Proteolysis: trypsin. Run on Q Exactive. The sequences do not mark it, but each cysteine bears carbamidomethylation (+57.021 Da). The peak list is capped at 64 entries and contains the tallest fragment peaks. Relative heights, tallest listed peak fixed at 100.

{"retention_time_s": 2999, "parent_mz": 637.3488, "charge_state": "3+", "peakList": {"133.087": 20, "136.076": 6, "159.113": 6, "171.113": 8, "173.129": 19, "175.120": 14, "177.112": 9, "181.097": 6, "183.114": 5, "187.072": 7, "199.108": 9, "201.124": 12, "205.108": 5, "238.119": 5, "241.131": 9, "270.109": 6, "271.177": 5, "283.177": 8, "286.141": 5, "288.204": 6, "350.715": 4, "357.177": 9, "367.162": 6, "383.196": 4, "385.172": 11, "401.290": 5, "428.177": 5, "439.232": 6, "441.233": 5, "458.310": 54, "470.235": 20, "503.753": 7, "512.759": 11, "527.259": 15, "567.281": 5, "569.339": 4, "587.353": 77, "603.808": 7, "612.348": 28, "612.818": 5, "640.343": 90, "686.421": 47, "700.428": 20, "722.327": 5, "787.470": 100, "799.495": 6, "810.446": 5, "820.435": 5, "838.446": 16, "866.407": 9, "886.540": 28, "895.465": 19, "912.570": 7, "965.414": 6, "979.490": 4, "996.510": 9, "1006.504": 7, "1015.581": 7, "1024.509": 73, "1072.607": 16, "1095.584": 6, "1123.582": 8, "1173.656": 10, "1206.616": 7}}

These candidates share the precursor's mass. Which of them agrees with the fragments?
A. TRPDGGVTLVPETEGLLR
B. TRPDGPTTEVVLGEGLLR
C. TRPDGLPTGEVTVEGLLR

(C)

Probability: 99%
Peaks accounted for: 787.470 -> y7, 640.343 -> b6, 587.353 -> y5, 1024.509 -> b10, 458.310 -> y4, 686.421 -> y6, 886.540 -> y8, 612.348 -> a6, 470.235 -> b4, 895.465 -> b9, 173.129 -> internal-VT-CO, 1072.607 -> y10, 838.446 -> b8, 527.259 -> b5, 175.120 -> y1, 201.124 -> internal-VT, 385.172 -> internal-PTGE, 512.759 -> b10(2+), 1173.656 -> y11, 996.510 -> a10, 199.108 -> internal-PT, 241.131 -> b2-NH3, 171.113 -> internal-GL, 1123.582 -> b11, 603.808 -> b12-H2O(2+), 503.753 -> b10-H2O(2+), 1206.616 -> b12-H2O, 187.072 -> internal-GE, 1006.504 -> b10-H2O, 1015.581 -> y9, 439.232 -> b9-H2O(2+), 181.097 -> internal-PT-H2O, 270.109 -> internal-PDG, 1095.584 -> a11, 288.204 -> y2, 286.141 -> internal-DGL, 183.114 -> internal-VT-H2O, 820.435 -> b8-H2O, 271.177 -> y2-NH3, 612.818 -> b12(2+), 810.446 -> a8, 401.290 -> y3, 383.196 -> internal-PDGL, 569.339 -> y5-H2O